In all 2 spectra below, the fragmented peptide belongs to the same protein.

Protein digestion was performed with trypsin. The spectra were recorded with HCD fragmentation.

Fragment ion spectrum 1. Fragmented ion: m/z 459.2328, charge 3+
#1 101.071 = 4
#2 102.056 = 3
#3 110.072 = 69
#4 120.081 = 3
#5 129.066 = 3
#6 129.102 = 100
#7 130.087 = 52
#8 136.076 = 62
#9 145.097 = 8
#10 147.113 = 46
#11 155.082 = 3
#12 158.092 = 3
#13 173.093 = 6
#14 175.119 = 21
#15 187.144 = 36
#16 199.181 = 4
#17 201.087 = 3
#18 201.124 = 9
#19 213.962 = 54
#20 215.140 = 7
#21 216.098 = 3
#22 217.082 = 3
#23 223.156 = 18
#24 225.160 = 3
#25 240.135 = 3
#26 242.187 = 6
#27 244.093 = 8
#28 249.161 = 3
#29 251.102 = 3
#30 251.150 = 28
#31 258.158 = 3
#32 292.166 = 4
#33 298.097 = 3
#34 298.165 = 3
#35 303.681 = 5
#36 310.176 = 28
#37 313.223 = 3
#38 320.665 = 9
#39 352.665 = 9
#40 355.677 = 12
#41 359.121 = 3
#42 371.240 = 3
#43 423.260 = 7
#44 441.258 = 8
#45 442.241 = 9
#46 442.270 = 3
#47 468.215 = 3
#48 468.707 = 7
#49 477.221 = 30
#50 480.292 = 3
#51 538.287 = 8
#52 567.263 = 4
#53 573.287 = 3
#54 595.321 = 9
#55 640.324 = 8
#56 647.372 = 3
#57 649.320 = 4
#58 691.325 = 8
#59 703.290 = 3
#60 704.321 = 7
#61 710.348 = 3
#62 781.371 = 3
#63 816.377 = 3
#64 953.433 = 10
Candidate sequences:
1) HLKTDDQDIYK - 99%
Peaks accounted for: 101.071 [Q immonium], 110.072 [H immonium], 129.102 [y1-18], 130.087 [y1-17], 136.076 [Y immonium], 147.113 [y1], 216.098 [internal DQ-28], 217.082 [internal TD], 223.156 [a2], 242.187 [internal LK], 244.093 [internal DQ], 251.150 [b2], 292.166 [y2-18], 298.165 [b5(2+)], 310.176 [y2], 355.677 [b6(2+)], 359.121 [internal DDQ], 423.260 [y3], 468.215 [b8-18(2+)], 468.707 [b8-17(2+)], 477.221 [b8(2+)], 480.292 [b4], 538.287 [y4], 595.321 [b5], 649.320 [y5-17], 710.348 [b6], 781.371 [y6], 953.433 [b8]

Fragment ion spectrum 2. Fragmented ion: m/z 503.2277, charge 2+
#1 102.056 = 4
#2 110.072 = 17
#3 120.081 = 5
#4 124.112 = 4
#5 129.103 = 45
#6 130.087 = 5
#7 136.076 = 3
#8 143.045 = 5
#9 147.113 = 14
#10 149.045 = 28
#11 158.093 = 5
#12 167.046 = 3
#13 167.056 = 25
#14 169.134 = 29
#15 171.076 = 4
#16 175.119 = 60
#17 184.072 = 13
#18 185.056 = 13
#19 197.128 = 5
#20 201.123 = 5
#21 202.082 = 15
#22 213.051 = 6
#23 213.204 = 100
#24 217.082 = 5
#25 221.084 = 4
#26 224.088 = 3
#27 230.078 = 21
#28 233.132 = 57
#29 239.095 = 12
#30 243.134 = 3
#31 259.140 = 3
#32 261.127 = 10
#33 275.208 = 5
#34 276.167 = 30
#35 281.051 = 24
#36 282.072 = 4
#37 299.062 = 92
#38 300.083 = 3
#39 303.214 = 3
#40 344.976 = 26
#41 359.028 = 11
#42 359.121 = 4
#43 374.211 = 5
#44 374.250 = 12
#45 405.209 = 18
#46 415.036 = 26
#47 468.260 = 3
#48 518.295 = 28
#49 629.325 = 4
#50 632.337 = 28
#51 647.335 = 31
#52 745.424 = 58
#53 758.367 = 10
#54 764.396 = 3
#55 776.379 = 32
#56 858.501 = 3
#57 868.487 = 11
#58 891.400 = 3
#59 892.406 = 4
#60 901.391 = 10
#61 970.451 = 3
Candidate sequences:
1) NDEELETR - 99%
Peaks accounted for: 102.056 [E immonium], 158.093 [y1-17], 175.119 [y1], 202.082 [a2], 213.051 [b2-17], 230.078 [b2], 259.140 [y2-17], 276.167 [y2], 359.121 [b3], 405.209 [y3], 518.295 [y4], 629.325 [y5-18], 647.335 [y5], 758.367 [y6-18], 776.379 [y6], 891.400 [y7]

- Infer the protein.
  T-cell surface antigen CD2 (CD2, P06729, Homo sapiens).

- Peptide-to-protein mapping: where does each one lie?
  HLKTDDQDIYK (96-106), NDEELETR (245-252).

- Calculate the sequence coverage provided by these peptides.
  They cover 19 of 351 residues (5%).